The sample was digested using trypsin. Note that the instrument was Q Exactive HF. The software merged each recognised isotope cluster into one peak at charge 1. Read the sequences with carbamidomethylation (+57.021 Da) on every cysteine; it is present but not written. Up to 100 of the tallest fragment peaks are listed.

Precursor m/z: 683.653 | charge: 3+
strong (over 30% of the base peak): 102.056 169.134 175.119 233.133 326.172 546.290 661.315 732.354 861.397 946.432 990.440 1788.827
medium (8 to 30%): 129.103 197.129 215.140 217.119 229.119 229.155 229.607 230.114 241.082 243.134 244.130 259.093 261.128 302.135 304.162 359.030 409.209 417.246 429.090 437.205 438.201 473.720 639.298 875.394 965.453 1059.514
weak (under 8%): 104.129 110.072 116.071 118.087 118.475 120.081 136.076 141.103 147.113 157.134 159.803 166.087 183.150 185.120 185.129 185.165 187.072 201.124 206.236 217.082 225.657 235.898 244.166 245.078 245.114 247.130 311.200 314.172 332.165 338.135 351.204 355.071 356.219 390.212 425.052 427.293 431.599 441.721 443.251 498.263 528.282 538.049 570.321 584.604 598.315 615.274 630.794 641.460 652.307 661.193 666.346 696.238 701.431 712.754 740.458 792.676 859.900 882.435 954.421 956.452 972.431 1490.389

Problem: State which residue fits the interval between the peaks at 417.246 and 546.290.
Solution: The gap equals 129.044 and corresponds to glutamate (E), which has a residue mass of 129.043.

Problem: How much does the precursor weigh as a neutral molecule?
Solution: It comes to 2047.937 Da, via (m/z − 1.00728) × 3.

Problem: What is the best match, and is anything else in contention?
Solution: M[Oxidation]LAEREEALEEADELER
Assignment confidence: firm, 99%

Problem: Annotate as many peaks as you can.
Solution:
- y5, 661.315
- y7, 861.397
- y6, 732.354
- b8, 946.432
- y1, 175.119
- a2, 233.133
- y15, 1788.827
- E immonium, 102.056
- y8, 990.440
- y4, 546.290
- b7^2, 438.201
- internal LE, 243.134
- b2, 261.128
- b2-64, 197.129
- b9, 1059.514
- y3, 417.246
- b7, 875.394
- internal EE-18, 241.082
- internal EE, 259.093
- y2, 304.162
- internal LE-28, 215.140
- b8^2, 473.720
- y11^2, 652.307
- b8-64, 882.435
- b3, 332.165
- internal DE, 245.078
- internal LAE, 314.172
- internal LA-28, 157.134
- internal AD, 187.072
- y8-18, 972.431
- y4-18, 528.282
- internal DE-28, 217.082
- internal LA, 185.129

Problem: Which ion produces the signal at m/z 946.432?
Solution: At m/z 946.432: b8, corresponding to the first 8 residues (MLAEREEA), charge 1+.